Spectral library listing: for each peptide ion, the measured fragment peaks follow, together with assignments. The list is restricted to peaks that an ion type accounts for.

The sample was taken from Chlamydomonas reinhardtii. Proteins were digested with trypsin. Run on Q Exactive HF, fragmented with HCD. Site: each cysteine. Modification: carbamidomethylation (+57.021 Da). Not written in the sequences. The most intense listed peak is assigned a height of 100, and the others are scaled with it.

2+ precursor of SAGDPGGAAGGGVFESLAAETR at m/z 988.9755
155.081	25.24 int. PG
158.092	26.12 y1-NH3
159.076	32.20 b2
175.119	100.00 y1
212.103	61.38 int. PGG
216.099	14.86 b3
244.092	12.83 int. AGD
276.166	51.16 y2
283.140	47.25 int. PGGA
354.177	20.98 int. PGGAA
547.283	42.33 y5
613.256	11.11 b8
747.393	18.54 y7
1179.598	17.50 y11
1236.619	24.79 y12
1293.641	62.50 y13
1364.677	37.18 y14
1435.715	14.02 y15
1492.744	15.89 y16
Posterior probability: 99%

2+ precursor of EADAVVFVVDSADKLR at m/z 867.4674
120.081	62.50 imm(F)
175.119	100.00 y1
187.072	27.08 int. AD
201.088	19.10 b2
247.144	21.46 int. VF
258.109	24.45 int. ADA
298.103	52.54 b3-H2O
316.114	37.45 b3
369.142	27.73 b4-H2O
387.149	40.67 b4
416.300	45.36 y3
689.393	47.02 y6
903.490	39.11 y8
1002.562	27.42 y9
1149.630	56.69 y10
1248.706	58.20 y11
Posterior probability: 90%